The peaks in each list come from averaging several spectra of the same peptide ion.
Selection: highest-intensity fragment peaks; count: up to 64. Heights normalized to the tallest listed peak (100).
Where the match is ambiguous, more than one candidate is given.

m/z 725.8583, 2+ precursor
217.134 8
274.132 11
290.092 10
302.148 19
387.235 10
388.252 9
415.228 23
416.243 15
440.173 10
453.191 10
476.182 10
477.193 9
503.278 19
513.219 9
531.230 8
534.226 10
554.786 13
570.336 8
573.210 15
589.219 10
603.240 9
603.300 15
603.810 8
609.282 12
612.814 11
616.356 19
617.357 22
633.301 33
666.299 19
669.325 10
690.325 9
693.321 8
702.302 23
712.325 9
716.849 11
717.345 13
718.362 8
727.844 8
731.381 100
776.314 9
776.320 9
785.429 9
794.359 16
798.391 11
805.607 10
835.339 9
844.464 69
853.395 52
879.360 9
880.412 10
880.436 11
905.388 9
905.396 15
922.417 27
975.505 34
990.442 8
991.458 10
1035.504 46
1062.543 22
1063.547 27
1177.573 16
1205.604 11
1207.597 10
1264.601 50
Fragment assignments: 274.132 (b3); 290.092 (internal SDS); 388.252 (y3); 476.182 (b5); 503.278 (y4); 589.219 (b6-H2O); 616.356 (y5); 702.302 (b7-H2O); 716.849 (precursor-H2O^2+); 717.345 (precursor-NH3^2+); 731.381 (y6); 835.339 (b8); 844.464 (y7); 975.505 (y8); 1062.543 (y9); 1063.547 (y9 isotope); 1177.573 (y10); 1264.601 (y11)
Top hit: SVSDSMLDIDLQK, very high, 99%
Mods: none | Molecular formula: C60H103N15O24S | Calculated monoisotopic mass: 1449.7021 Da | Residues whose order the peaks leave open: S1-V2, L11-K13

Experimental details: The sample was prepared from Zea mays. Fragmentation was done with CID.